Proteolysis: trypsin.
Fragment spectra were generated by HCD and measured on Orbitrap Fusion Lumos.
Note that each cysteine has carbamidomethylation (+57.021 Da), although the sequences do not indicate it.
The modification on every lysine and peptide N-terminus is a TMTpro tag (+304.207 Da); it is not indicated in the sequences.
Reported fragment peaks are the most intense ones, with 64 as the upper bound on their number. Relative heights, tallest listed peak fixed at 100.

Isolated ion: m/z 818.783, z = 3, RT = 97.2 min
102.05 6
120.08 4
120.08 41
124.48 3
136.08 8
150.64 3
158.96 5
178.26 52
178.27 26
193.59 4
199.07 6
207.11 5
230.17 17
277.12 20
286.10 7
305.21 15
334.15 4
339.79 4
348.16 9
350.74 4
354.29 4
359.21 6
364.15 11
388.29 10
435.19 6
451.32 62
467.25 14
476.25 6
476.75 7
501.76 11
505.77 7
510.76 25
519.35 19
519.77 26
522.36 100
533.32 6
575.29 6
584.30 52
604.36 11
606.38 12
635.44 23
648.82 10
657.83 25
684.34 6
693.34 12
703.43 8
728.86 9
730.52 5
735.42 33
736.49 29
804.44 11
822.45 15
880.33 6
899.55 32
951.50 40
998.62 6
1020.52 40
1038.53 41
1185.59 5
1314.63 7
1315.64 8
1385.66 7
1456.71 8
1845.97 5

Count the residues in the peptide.
Residue count: 17.

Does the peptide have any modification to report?
No modification to report.

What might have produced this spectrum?
1. TLSESESFEAAVYTLAK (prob. 0.99)

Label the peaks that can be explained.
522.36 y2
451.32 y1
120.08 imm. F
1038.53 b7
1020.52 b7-H2O
951.50 b6
735.42 b4
899.55 y5
736.49 y4
635.44 y3
277.12 internal-FE
519.35 b2
305.21 cleaved tag
822.45 b5
606.38 b3
364.15 internal-ESF
804.44 b5-H2O
348.16 internal-FEA
136.08 imm. Y
1315.64 b9 13C
1456.71 b11
1385.66 b10
1314.63 b9
102.05 imm. E
998.62 y6
435.19 internal-SFEA
1185.59 b8

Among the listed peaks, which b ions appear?
b2, b3, b4, b5, b6, b7, b8, b9, b10 and b11.

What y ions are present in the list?
y1, y2, y3, y4, y5 and y6.

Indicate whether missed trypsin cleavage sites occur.
Missed cleavages: none.